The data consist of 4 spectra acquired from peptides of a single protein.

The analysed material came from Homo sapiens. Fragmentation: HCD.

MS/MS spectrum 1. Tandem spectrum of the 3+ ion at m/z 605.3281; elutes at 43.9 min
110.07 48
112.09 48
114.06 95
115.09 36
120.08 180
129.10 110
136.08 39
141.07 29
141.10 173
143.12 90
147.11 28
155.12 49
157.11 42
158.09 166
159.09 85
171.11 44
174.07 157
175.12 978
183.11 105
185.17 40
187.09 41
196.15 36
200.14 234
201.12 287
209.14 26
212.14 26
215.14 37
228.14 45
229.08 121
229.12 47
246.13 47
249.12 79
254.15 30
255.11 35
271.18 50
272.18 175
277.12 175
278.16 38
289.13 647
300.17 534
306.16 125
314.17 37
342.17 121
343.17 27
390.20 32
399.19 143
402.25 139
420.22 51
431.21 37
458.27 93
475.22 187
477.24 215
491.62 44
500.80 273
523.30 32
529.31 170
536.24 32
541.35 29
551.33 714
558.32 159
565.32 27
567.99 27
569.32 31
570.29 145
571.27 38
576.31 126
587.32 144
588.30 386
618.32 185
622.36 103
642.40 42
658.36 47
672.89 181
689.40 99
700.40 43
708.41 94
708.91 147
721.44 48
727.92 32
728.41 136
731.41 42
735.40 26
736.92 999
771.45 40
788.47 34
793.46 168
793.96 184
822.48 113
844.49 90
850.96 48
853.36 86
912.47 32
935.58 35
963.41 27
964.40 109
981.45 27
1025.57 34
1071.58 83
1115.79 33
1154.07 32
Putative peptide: (+42.01)-ADLGATKDRIISEINR
Estimated confidence: fairly high, 90%
Assigned peaks: immonium R-NH3 at 112.09; b1 at 114.06; y1-H2O at 157.11; y1-NH3 at 158.09; y1 at 175.12; b2 at 229.08; a3 at 314.17; b3 at 342.17; b4 at 399.19; y3 at 402.25; b9-NH3 2+ at 477.24; y13 3+ at 491.62; y8 2+ at 500.80; y14 3+ at 529.31; y9 2+ at 558.32; b6 at 571.27; y5 at 618.32; y10 2+ at 622.36; y11 2+ at 672.89; y12 2+ at 708.41; y12 2+ iso1 at 708.91; y13-NH3 2+ at 728.41; y6 at 731.41; y13 2+ at 736.92; y14 2+ at 793.46; y14 2+ iso1 at 793.96; y7 at 844.49; y15 2+ at 850.96

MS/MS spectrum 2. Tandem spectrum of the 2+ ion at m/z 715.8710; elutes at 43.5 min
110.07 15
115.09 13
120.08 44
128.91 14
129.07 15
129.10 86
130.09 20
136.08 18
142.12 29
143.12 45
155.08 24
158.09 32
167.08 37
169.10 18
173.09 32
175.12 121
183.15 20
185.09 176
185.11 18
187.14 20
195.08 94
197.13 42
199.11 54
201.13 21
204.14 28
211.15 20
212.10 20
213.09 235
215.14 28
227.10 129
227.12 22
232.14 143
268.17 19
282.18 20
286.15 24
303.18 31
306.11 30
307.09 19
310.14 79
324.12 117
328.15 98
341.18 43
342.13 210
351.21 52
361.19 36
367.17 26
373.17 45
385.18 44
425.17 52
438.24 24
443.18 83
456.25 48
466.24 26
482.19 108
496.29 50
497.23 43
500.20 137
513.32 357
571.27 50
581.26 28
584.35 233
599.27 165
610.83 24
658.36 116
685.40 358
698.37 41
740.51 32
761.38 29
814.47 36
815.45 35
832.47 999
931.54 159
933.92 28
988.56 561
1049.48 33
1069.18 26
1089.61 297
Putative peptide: DPETGVFTAPLAGR
Estimated confidence: high, 99%
Assigned peaks: immonium F at 120.08; internal AG at 129.07; internal TA-H2O at 155.08; y1-NH3 at 158.09; internal AP at 169.10; internal TA at 173.09; y1 at 175.12; internal PL-CO at 183.15; a2 at 185.09; b2-H2O at 195.08; internal PE-CO at 199.11; internal PL at 211.15; b2 at 213.09; internal PE at 227.10; y2 at 232.14; internal APL at 282.18; y3-NH3 at 286.15; y3 at 303.18; internal PET-H2O at 310.14; b3-H2O at 324.12; internal PET at 328.15; b3 at 342.13; internal PETG at 385.18; b4-H2O at 425.17; b4 at 443.18; b5-H2O at 482.19; y5-NH3 at 496.29; b5 at 500.20; y5 at 513.32; a6 at 571.27; b6-H2O at 581.26; y6 at 584.35; b6 at 599.27; y13 2+ at 658.36; y7 at 685.40; y8-H2O at 814.47; y8-NH3 at 815.45; y8 at 832.47; y9 at 931.54; y10 at 988.56; y11 at 1089.61

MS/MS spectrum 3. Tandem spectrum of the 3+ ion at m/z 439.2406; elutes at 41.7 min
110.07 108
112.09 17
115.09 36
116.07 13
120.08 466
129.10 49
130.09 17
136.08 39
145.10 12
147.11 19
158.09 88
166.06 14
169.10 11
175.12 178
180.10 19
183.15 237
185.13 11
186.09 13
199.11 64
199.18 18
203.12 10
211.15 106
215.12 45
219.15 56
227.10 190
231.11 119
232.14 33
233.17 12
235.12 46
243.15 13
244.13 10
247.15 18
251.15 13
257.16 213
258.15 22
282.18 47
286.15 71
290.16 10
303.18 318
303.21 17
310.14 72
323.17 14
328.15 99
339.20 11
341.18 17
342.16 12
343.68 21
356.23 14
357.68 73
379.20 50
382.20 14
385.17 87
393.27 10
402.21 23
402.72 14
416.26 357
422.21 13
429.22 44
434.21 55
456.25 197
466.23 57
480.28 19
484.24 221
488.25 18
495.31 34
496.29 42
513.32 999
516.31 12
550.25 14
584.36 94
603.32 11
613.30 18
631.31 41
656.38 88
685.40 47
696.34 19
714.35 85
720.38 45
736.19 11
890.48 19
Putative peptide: PETGVFTAPLAGR
Estimated confidence: high, 99%
Assigned peaks: immonium R-NH3 at 112.09; immonium F at 120.08; y1-NH3 at 158.09; internal AP at 169.10; y1 at 175.12; internal PL-CO at 183.15; internal LA at 185.13; a2 at 199.11; internal PL at 211.15; y2-NH3 at 215.12; internal VF-CO at 219.15; b2 at 227.10; y2 at 232.14; internal VF at 247.15; y5 2+ at 257.16; internal TGV at 258.15; internal APL at 282.18; y3-NH3 at 286.15; y3 at 303.18; b3-H2O at 310.14; b3 at 328.15; b4 at 385.17; y4 at 416.26; a5 at 456.25; b5-H2O at 466.23; b5 at 484.24; y5-NH3 at 496.29; y5 at 513.32; y6 at 584.36; a6 at 603.32; b6-H2O at 613.30; b6 at 631.31; y7 at 685.40; b7-H2O at 714.35

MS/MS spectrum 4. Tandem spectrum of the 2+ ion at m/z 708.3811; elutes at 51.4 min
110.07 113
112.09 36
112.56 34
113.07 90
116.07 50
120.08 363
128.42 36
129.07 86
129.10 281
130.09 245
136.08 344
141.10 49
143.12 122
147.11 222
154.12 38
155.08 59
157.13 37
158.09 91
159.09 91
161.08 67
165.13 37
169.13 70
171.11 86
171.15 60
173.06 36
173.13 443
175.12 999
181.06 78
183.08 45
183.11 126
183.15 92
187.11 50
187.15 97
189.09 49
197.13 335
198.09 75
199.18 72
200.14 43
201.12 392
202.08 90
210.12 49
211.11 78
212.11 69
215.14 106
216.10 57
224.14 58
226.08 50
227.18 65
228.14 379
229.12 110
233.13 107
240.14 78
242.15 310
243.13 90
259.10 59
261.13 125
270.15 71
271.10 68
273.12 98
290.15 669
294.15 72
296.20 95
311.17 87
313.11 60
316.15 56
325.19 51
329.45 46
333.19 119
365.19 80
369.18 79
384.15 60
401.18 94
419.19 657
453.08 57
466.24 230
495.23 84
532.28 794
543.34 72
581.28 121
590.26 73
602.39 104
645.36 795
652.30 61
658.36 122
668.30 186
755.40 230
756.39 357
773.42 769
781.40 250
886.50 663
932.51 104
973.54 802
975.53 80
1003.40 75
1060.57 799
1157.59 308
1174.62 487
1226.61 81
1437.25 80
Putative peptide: GALNSSLQLLEDR
Estimated confidence: high, 99%
Assigned peaks: immonium R-NH3 at 112.09; b2 at 129.07; y1-NH3 at 158.09; internal SL-CO at 173.13; y1 at 175.12; internal SL-H2O at 183.11; internal LL-CO at 199.18; internal LN-CO at 200.14; internal SL at 201.12; internal NS at 202.08; internal LE-CO at 215.14; b3-H2O at 224.14; internal LL at 227.18; internal LN at 228.14; b3 at 242.15; internal LE at 243.13; y2-NH3 at 273.12; y2 at 290.15; y3-H2O at 401.18; y3 at 419.19; y4 at 532.28; y5 at 645.36; y6-H2O at 755.40; y6-NH3 at 756.39; y6 at 773.42; y7 at 886.50; y8 at 973.54; y9 at 1060.57; y10-NH3 at 1157.59; y10 at 1174.62

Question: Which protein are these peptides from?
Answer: EMILIN-1 (EMILIN1, Q9Y6C2).

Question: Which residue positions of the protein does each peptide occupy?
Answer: ADLGATKDRIISEINR (676-691), GALNSSLQLLEDR (791-803), DPETGVFTAPLAGR (901-914), PETGVFTAPLAGR (902-914).

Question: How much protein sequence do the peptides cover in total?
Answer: 43 of 1016 amino acid residues (4%).